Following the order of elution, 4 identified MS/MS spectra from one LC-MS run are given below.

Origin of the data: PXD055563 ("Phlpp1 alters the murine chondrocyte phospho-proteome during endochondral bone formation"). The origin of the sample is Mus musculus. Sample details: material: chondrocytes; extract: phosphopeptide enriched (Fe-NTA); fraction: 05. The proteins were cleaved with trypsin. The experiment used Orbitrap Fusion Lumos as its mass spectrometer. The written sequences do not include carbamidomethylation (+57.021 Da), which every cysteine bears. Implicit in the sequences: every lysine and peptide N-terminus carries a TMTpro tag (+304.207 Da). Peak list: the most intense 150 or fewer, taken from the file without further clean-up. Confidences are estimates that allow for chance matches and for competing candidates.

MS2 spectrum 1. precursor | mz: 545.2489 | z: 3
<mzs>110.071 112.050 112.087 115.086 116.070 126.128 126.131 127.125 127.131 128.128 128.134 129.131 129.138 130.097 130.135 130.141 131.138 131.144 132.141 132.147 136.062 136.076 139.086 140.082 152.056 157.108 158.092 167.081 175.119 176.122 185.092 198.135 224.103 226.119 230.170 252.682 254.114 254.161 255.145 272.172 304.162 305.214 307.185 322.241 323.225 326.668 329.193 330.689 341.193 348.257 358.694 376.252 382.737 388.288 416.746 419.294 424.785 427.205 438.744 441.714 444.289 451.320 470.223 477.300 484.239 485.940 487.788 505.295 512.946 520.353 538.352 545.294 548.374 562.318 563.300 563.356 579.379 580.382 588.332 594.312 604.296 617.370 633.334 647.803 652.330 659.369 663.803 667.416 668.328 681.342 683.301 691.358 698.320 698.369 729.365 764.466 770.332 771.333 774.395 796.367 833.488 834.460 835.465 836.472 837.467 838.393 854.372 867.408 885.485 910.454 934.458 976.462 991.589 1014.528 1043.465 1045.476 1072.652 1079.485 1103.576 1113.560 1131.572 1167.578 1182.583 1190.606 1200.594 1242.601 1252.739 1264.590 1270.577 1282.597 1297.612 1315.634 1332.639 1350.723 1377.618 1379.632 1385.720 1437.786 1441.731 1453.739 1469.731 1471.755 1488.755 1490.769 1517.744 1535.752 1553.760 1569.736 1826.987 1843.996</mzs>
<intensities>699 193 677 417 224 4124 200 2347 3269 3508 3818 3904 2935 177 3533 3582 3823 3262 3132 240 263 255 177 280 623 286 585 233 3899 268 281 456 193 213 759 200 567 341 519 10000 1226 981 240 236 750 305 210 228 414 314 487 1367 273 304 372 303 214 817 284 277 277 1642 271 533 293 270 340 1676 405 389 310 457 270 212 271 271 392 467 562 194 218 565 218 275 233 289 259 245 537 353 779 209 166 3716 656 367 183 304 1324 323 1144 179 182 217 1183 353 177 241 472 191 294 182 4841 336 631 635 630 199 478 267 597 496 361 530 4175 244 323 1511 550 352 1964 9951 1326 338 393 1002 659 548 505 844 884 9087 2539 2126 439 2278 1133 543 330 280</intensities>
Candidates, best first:
1. AEM(ox)ADSNRS(ph)PR	98%
Modified residues: oxidation on M3 and phosphorylation on S9
Calculated monoisotopic mass: 1632.7252 Da
Protein match: DNA (cytosine-5)-methyltransferase 1 (Dnmt1, P13864)
Location: 117-127
Protein's organism: Mus musculus
Measured neutral mass: 1632.725 Da
Residues whose order the peaks leave open: A4-D5, S6-S9
Matched peaks: 272.17 y2, 126.13 reporter, 129.13 reporter, 175.12 y1, 131.14 reporter, 128.13 reporter, 698.37 y6-H3PO4, 130.14 reporter, 130.14 reporter, 128.13 reporter, 127.13 reporter, 131.14 reporter, 132.14 reporter, 129.14 reporter, 127.13 reporter, 505.30 b2, 1264.59 b9-H3PO4, 376.25 b1, 774.40 b5-CH4SO, 305.21 whole tag, 112.09 imm R-NH3, 1131.57 b8-CH4SO, 158.09 y1-NH3, 588.33 b3-CH4SO, 477.30 a2, 255.15 y2-NH3, 341.19 y3-H3PO4, 838.39 b5, 254.16 y2-H2O, 348.26 a1, 659.37 b4-CH4SO, 157.11 y1-H2O, 176.12 y1 13C, 132.15 reporter, 652.33 b3, 126.13 reporter

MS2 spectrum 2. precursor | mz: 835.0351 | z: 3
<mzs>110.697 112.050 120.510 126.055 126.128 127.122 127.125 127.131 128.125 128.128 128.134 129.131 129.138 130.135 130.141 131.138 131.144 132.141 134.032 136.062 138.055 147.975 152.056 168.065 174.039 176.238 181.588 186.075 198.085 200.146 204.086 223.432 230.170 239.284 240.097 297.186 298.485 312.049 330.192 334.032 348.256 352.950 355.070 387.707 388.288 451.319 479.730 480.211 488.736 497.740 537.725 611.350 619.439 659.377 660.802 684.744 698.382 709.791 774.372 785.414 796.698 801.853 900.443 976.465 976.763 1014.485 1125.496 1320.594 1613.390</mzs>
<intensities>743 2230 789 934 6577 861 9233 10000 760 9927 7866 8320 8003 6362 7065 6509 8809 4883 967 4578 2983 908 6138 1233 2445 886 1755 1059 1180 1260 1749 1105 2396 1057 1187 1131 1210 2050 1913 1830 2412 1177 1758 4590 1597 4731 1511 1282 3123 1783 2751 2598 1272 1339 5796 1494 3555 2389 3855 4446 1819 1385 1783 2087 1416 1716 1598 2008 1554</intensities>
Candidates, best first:
1. RDT(ph)DSDTQDANDSSCK	99%
Modified residues: phosphorylation on T3
Calculated monoisotopic mass: 2502.0827 Da
Protein match: Disks large-associated protein 4 (Dlgap4, B1AZP2)
Location: 712-727
Protein's organism: Mus musculus
Measured neutral mass: 2502.083 Da
Residues whose order the peaks leave open: R1-S5, T7-D9
Matched peaks: 127.13 reporter, 128.13 reporter, 127.13 reporter, 131.14 reporter, 129.13 reporter, 129.14 reporter, 128.13 reporter, 130.14 reporter, 126.13 reporter, 131.14 reporter, 130.14 reporter, 660.80 b9-H3PO4^2, 132.14 reporter, 451.32 y1, 387.71 b4-H3PO4^2, 785.41 y4, 698.38 y3, 488.74 b6-H3PO4^2, 537.73 b6^2, 611.35 y2, 709.79 b9^2, 976.47 b6-H3PO4, 1320.59 b9-H3PO4, 330.19 b3-H3PO4^2, 900.44 y5, 1014.49 y6, 659.38 b3-H3PO4, 480.21 b5^2, 127.12 reporter, 128.13 reporter

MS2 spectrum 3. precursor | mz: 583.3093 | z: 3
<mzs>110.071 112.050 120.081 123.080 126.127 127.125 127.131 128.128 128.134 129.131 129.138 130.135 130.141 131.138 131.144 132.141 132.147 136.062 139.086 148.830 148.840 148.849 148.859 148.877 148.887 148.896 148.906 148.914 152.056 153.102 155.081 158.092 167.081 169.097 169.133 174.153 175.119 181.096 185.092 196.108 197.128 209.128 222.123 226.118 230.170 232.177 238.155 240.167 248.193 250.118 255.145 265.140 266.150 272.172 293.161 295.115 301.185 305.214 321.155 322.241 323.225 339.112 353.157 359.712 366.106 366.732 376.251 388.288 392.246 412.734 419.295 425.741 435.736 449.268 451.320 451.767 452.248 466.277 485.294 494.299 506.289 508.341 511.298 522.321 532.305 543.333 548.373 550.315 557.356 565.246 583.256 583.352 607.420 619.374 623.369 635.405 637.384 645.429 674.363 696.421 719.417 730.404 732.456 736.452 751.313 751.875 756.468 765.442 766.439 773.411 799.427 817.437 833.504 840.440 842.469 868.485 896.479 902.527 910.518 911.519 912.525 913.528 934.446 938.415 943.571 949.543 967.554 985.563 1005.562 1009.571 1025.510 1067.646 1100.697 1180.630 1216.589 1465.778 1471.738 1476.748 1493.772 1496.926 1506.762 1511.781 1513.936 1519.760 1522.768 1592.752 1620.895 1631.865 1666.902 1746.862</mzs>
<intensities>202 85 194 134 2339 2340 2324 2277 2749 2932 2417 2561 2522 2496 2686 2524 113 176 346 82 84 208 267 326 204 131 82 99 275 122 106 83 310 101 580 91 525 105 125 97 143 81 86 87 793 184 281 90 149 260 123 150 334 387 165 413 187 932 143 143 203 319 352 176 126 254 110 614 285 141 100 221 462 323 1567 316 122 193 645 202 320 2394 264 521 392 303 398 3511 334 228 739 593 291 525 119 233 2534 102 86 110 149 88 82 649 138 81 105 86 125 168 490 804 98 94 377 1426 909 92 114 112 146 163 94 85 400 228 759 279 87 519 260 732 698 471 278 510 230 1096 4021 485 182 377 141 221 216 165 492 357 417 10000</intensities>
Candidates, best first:
1. SGTPTS(ph)PVEGK	95%
Modified residues: phosphorylation on S6
Calculated monoisotopic mass: 1746.9050 Da
Protein match: Ribosomal RNA processing protein 1 homolog B (Rrp1b, Q91YK2)
Location: 523-533
Protein's organism: Mus musculus
Measured neutral mass: 1746.906 Da
Residues whose order the peaks leave open: P4-S6
Matched peaks: 550.32 b3, 129.13 reporter, 128.13 reporter, 131.14 reporter, 130.14 reporter, 637.38 y3, 132.14 reporter, 130.14 reporter, 131.14 reporter, 129.14 reporter, 508.34 y2, 127.13 reporter, 126.13 reporter, 127.13 reporter, 128.13 reporter, 451.32 y1, 305.21 whole tag, 817.44 b6-H3PO4, 736.45 y4, 619.37 y3-H2O, 522.32 a3, 532.31 b3-H2O, 449.27 b2, 451.77 y6-H3PO4^2, 392.25 b1, 366.11 int. PTS(ph), 132.15 reporter, 833.50 y5, 902.53 y6-H3PO4, 730.40 b5-H2O

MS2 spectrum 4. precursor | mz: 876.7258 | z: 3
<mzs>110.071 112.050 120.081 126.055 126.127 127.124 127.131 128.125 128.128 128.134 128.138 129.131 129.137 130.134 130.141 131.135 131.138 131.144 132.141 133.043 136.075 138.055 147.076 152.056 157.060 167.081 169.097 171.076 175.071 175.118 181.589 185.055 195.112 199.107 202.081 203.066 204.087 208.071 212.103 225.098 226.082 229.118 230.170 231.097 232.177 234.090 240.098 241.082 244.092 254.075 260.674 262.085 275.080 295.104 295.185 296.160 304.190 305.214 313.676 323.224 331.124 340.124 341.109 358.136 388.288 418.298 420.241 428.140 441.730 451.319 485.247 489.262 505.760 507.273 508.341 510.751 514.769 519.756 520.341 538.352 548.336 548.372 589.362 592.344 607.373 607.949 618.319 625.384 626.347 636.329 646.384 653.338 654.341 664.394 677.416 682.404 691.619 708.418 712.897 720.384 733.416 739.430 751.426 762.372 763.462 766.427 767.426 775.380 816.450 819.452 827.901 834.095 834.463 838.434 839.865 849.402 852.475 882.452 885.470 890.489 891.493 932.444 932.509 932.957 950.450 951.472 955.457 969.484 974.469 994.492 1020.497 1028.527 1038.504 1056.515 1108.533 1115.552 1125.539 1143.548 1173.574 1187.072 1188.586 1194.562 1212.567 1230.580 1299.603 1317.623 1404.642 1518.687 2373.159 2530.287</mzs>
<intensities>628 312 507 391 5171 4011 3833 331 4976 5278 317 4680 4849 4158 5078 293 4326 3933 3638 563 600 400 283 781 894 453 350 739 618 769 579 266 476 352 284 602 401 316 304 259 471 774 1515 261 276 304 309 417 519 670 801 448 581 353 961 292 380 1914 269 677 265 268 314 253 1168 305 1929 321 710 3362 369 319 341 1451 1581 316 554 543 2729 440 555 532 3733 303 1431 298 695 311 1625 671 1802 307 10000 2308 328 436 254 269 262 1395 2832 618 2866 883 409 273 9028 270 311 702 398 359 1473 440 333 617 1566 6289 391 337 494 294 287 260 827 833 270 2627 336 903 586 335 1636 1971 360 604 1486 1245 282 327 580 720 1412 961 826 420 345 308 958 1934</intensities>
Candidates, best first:
1. DSFIDSSSSSSNCTSGSS(ph)K	98%
Modified residues: phosphorylation on S18
Calculated monoisotopic mass: 2627.1555 Da
Protein match: Ataxin-2 (Atxn2, O70305)
Location: 811-829
Protein's organism: Mus musculus
Measured neutral mass: 2627.156 Da
Residues whose order the peaks leave open: G16-S17
Matched peaks: 654.34 b3, 767.43 b4, 882.45 b5, 128.13 reporter, 126.13 reporter, 130.14 reporter, 128.13 reporter, 129.14 reporter, 129.13 reporter, 131.14 reporter, 130.13 reporter, 127.12 reporter, 131.14 reporter, 127.13 reporter, 132.14 reporter, 451.32 y1, 751.43 y5-H3PO4, 520.34 y2-H3PO4, 969.48 b6, 664.39 y4-H3PO4, 1056.52 b7, 420.24 b1, 305.21 whole tag, 1038.50 b7-H2O, 626.35 a3, 852.48 y6-H3PO4, 1125.54 b8-H2O, 507.27 b2, 607.37 y3-H3PO4, 1212.57 b9-H2O, 1143.55 b8, 1230.58 b9, 157.06 int. SS-H2O, 762.37 y4, 951.47 b6-H2O, 950.45 y6, 1299.60 b10-H2O, 260.67 y2-H3PO4^2, 229.12 int. ID, 618.32 y2, 636.33 b3-H2O, 175.07 int. SS, 739.43 a4, 849.40 y5, 1115.55 a8, 203.07 int. DS, 275.08 int. NC, 133.04 imm C(cam), 120.08 imm F, 262.09 int. CT, 1317.62 b10, 304.19 y3-H3PO4^2, 1404.64 b11, 1028.53 a7, 128.13 reporter, 489.26 b2-H2O, 128.14 reporter, 1518.69 b12, 234.09 int. CT-CO, 932.44 y6-H2O, 131.14 reporter, 202.08 int. SN, 147.08 int. SS-CO, 185.06 int. DS-H2O